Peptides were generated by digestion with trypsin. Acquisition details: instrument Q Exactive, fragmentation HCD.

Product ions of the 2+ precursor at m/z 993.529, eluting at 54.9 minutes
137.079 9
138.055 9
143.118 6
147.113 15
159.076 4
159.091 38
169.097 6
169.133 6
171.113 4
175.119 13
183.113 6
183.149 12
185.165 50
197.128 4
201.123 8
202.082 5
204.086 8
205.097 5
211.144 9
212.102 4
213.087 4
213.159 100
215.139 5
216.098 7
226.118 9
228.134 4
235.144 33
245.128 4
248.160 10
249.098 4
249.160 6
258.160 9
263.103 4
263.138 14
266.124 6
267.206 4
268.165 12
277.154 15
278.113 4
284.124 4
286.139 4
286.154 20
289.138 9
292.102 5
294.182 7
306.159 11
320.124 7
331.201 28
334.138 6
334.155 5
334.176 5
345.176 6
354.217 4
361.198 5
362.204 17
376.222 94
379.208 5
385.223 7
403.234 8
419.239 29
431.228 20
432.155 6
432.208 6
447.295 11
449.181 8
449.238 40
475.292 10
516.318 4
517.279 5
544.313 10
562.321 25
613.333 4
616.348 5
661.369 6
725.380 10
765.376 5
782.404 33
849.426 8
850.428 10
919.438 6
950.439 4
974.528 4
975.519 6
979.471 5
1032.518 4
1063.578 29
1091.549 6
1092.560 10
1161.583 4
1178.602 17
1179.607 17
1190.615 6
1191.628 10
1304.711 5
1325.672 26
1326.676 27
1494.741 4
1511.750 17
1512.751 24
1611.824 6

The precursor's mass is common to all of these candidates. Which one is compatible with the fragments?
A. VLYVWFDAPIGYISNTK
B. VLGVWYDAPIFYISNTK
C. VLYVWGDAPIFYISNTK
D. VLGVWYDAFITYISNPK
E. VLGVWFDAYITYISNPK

Choice A, VLYVWFDAPIGYISNTK. Matched fragment ions of the b and y series: 16 for A, 7 for B, 12 for C, 2 for D and 2 for E.

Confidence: high, 99%
Explained peaks: y(1) at 147.113 | y(2) at 248.160 | y(3) at 362.204 | y(4) at 449.238 | y(5) at 562.321 | y(6) at 725.380 | y(7) at 782.404 | y(10) at 1063.578 | y(11) at 1178.602 | y(12) at 1325.672 | y(13) at 1511.750 | b(2) at 213.159 | b(3) at 376.222 | b(4) at 475.292 | b(5) at 661.369 | b(9) at 1091.549 | y(3)-NH3 at 345.176 | y(4)-H2O at 431.228 | y(4)-NH3 at 432.208 | y(5)-H2O at 544.313 | y(7)-NH3 at 765.376 | y(9)-H2O at 974.528 | y(9)-NH3 at 975.519 | y(11)-NH3 at 1161.583 | a(2) at 185.165 | a(4) at 447.295 | int IG-CO at 143.118 | int AP at 169.097 | int IG at 171.113 | int IS-H2O at 183.113 | int PI-CO at 183.149 | int IS at 201.123 | int SN at 202.082 | int PI at 211.144 | int NT at 216.098 | int YV-CO at 235.144 | int LY-CO at 249.160 | int VW-CO at 258.160 | int FD at 263.103 | int YV at 263.138 | int PIG at 268.165 | int LY at 277.154 | int DAP at 284.124 | int VW at 286.154 | int WF-CO at 306.159 | int FDA at 334.138 | int WF at 334.155 | int IGY at 334.176 | int WFD at 449.181 | imm. W at 159.091 | y(11) iso1 at 1179.607 | y(12) iso1 at 1326.676 | y(13) iso1 at 1512.751
Further peaks fit a co-eluting peptide: GFDM(ox)NTLVIEPFADPFR (2+, m/z 992.98): y(1) at 175.119 | b(2) at 205.097 | b(3) at 320.124 | y(3) at 419.239 | y(7) at 849.426 | y(10) at 1190.615